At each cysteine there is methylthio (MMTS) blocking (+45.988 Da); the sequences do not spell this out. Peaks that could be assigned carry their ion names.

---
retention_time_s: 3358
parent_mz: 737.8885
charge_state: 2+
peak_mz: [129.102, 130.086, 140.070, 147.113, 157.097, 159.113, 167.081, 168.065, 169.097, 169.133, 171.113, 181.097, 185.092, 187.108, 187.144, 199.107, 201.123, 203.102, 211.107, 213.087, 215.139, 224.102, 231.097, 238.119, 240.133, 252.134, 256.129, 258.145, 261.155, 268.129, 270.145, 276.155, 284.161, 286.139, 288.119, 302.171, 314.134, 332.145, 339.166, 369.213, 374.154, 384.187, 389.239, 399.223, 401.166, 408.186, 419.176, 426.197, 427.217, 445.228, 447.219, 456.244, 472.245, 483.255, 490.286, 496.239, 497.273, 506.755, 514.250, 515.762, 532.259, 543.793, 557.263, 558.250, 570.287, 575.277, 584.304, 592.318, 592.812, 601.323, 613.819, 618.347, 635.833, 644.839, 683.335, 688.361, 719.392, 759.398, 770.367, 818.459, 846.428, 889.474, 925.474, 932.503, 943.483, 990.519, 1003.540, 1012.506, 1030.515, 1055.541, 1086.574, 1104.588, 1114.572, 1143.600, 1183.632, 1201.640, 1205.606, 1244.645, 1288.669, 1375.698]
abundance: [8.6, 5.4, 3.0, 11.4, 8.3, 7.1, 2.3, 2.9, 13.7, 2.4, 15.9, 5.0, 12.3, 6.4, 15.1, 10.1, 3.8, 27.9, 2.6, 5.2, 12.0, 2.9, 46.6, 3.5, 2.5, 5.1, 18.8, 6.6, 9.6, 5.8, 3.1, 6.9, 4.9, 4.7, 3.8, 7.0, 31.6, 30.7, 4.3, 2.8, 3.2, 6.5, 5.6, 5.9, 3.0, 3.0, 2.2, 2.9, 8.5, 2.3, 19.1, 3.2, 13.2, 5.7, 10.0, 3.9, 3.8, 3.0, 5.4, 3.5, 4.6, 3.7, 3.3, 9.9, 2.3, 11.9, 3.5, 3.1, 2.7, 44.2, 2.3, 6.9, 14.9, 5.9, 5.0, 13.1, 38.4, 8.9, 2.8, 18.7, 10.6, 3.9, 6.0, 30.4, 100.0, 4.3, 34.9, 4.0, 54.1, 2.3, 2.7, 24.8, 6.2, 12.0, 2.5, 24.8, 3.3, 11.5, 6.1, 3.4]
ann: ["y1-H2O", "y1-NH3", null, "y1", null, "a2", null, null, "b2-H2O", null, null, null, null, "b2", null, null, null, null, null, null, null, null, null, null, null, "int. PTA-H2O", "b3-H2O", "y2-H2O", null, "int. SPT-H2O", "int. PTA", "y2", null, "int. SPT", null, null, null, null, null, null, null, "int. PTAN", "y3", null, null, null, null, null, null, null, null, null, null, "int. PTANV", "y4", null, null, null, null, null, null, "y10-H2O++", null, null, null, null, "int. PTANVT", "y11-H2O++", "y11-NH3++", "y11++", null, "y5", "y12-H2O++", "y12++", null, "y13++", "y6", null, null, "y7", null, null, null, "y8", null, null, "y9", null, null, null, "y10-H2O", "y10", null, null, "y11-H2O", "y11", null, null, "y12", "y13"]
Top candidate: VSSPTANVTQTLEK
Estimated confidence: very strong, 99%
Molecular formula: C62H107N17O24; Theoretical neutral mass: 1473.7675 Da; Precursor error: -3.4 ppm; Matched intensity: 40%; Order not shown by the fragments: none
Probable co-eluting peptide: TETLSPSALQGEGGK (2+, m/z 737.88): 231.097 b2, 261.155 y3, 332.145 b3, 445.228 b4, 447.219 y5, 532.259 b5, 575.277 y6, 759.398 y8, 846.428 y9, 943.483 y10, 1030.515 y11, 1143.600 y12, 1244.645 y13

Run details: Taxonomy: Marchantia polymorpha. Digestion was done with trypsin. The spectra come from Orbitrap Exploris 480, and fragmentation was by HCD.